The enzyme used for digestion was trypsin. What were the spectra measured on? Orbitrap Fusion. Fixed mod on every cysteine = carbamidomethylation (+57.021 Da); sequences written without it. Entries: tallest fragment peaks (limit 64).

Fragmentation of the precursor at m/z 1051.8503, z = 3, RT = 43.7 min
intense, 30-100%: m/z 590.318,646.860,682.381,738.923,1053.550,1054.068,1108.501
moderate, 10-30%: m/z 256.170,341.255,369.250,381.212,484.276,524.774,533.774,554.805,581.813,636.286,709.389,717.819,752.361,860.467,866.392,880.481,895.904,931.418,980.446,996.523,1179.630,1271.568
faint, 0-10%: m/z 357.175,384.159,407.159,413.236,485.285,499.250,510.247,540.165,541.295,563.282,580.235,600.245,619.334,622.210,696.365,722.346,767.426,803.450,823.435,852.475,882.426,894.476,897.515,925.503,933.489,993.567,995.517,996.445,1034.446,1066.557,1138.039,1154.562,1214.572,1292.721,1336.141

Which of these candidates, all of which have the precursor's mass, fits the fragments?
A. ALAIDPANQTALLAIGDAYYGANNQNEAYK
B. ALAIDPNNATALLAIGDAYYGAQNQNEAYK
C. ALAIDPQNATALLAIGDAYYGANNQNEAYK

Option C: ALAIDPQNATALLAIGDAYYGANNQNEAYK. Matched b and y fragment ions: 19 for A, 7 for B and 21 for C.

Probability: 99%
Fragment annotation:
- y3, 381.212
- y4, 510.247
- y6, 752.361
- y7, 866.392
- y8, 980.446
- y10, 1108.501
- y11, 1271.568
- y11++, 636.286
- y12++, 717.819
- y16++, 895.904
- y17++, 931.418
- b3, 256.170
- b4, 369.250
- b5, 484.276
- b7, 709.389
- b8, 823.435
- b9, 894.476
- b10, 995.517
- b11, 1066.557
- b12, 1179.630
- b13, 1292.721
- y9-NH3, 1034.446
- y23-NH3++, 1214.572
- a4, 341.255
- internal-AIGD, 357.175
- internal-YYG, 384.159
- internal-GDAY, 407.159